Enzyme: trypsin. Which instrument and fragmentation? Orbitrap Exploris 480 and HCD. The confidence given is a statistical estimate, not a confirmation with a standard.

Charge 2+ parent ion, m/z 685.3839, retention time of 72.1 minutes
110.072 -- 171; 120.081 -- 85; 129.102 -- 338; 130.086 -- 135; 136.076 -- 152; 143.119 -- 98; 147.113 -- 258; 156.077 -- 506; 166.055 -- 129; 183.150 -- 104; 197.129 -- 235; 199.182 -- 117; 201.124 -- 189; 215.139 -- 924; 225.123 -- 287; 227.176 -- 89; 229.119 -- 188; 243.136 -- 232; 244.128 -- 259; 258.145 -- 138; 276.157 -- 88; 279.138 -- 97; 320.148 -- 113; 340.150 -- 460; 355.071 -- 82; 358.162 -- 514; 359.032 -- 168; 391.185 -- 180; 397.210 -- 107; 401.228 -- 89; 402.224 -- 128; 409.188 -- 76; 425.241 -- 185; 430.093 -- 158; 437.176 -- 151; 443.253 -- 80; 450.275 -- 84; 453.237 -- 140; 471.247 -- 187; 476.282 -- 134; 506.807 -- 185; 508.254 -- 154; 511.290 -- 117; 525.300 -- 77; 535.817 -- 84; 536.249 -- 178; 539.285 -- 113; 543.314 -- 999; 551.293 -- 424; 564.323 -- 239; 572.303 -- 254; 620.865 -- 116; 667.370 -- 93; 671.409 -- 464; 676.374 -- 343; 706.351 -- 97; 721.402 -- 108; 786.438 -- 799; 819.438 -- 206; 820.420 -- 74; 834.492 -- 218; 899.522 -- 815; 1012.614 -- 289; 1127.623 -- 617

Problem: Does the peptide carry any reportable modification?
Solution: The answer is no.

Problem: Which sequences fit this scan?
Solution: ELDLLDKPGLEK 99%

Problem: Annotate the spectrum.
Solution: 147.11 (y1), 276.16 (y2), 543.31 (y5), 671.41 (y6), 786.44 (y7), 899.52 (y8), 1012.61 (y9), 506.81 (y9^2+), 1127.62 (y10), 564.32 (y10^2+), 620.87 (y11^2+), 243.14 (b2), 358.16 (b3), 471.25 (b4), 129.10 (y1-18), 130.09 (y1-17), 258.15 (y2-18), 525.30 (y5-18), 225.12 (b2-18), 340.15 (b3-18), 453.24 (b4-18), 215.14 (a2), 443.25 (a4), 676.37 (precursor-18^2+), 199.18 (internal-LL-28), 201.12 (internal-LD-28), 227.18 (internal-LL), 229.12 (internal-LD), 244.13 (internal-DK), 397.21 (internal-PGLE)

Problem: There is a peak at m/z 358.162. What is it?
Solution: Peak at m/z 358.162, assigned b3: the first 3 residues (ELD), charge 1+.